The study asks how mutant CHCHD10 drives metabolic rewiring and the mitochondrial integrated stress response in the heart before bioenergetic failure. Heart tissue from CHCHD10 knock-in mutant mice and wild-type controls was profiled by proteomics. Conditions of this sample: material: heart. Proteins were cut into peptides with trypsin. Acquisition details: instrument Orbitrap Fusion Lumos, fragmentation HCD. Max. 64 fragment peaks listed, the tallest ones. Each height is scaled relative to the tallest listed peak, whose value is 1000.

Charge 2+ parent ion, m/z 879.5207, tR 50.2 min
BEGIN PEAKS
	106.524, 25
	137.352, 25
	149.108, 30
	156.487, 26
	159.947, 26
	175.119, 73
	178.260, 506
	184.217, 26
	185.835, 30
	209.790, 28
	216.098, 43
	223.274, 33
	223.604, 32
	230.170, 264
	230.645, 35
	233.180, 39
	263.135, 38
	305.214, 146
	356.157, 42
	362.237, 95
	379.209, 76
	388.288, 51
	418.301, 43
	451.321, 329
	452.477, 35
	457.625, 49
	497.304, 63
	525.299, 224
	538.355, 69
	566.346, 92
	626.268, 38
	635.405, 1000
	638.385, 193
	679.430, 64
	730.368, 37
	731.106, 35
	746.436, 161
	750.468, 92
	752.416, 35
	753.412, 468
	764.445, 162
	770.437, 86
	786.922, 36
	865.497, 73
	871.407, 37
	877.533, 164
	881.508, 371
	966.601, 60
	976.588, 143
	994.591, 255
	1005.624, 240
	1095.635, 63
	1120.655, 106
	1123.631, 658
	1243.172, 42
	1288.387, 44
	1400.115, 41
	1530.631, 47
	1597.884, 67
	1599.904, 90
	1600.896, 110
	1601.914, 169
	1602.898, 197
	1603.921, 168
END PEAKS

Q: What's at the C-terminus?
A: Lysine, i.e. K.

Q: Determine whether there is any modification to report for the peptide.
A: The answer is yes: a TMTpro tag on K5 and a TMTpro tag on K10.

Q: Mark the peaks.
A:
305.214	cleaved tag
451.321	y1
538.355	y2
635.405	y3
746.436	y4-H2O
764.445	y4
877.533	y5
881.508	b5
966.601	a6
976.588	b6-H2O
994.591	b6
1095.635	a7
1123.631	b7

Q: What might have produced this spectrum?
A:
1. GYLDK[TMTpro]LEPSK[TMTpro]: 0.99

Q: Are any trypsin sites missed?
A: 1, namely after K5.

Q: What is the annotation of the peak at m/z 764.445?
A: What appears at m/z 764.445 is y4, namely the last 4 residues (EPSK), charge 1+.

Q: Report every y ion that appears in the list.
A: y1, y2, y3, y4 and y5.